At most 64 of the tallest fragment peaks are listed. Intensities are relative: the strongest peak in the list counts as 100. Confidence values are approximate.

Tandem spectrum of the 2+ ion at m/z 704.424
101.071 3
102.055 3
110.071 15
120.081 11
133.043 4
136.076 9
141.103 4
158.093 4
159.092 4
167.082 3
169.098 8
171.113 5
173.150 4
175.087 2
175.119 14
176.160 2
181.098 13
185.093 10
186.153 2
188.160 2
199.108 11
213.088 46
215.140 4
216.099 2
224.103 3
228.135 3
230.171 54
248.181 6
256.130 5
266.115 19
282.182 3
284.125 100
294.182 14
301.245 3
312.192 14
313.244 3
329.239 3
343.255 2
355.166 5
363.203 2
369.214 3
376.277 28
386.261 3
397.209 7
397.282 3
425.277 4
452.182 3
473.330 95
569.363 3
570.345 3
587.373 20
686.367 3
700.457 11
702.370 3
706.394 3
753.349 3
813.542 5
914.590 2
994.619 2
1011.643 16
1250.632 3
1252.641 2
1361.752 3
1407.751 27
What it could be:
- DPALPTLLNPK(+229.16) (99%)
Modifications: a TMT 6/10/11-plex tag on K11
Molecular formula: C62[13C]4H111N14[15N]O18
Calculated monoisotopic mass: 1406.8336 Da
Share of listed intensity explained: 76%
Backbone bonds with an ion: 9 of 10
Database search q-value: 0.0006
Protein match: Mannosyl-oligosaccharide glucosidase (MOGS, Q13724)
Organism: Homo sapiens
Observed mass: 1406.833 Da
Order not shown by the fragments: D1-P2
Peak annotations:
- 284.125: b3
- 473.330: y2
- 230.171: intact tag
- 213.088: b2
- 376.277: y1
- 587.373: y3
- 266.115: b3-H2O
- 1011.643: y7
- 294.182: internal LPT-H2O
- 312.192: internal LPT
- 181.098: internal PT-H2O
- 199.108: internal PT
- 700.457: y4
- 185.093: a2
- 169.098: internal PA
- 397.209: b4
- 171.113: internal PT-CO
- 813.542: y5
- 256.130: a3
- 425.277: internal LPTL
- 215.140: internal TL
- 141.103: internal PA-CO
- 369.214: a4
- 228.135: internal LN
- 570.345: y3-NH3
- 569.363: y3-H2O
- 282.182: internal PAL
- 994.619: y7-NH3
- 914.590: y6

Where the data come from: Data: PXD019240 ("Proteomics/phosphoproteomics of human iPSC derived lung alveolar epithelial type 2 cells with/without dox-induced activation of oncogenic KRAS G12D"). The origin of the sample is Homo sapiens. Sample details: strain: iPSC line with NKX2-1 GFP and SFTPC tdTomato reporters; material: iPSC-derived alveolar epithelial type 2 cells; genotype: doxycycline-inducible KRAS G12D in AAVS1; extract: whole proteome; tmt mix: doxycycline vs vehicle. Proteolysis: trypsin. Data acquired on Q Exactive HF-X. Fragment peaks have been charge-reduced to 1+ wherever their charge could be determined.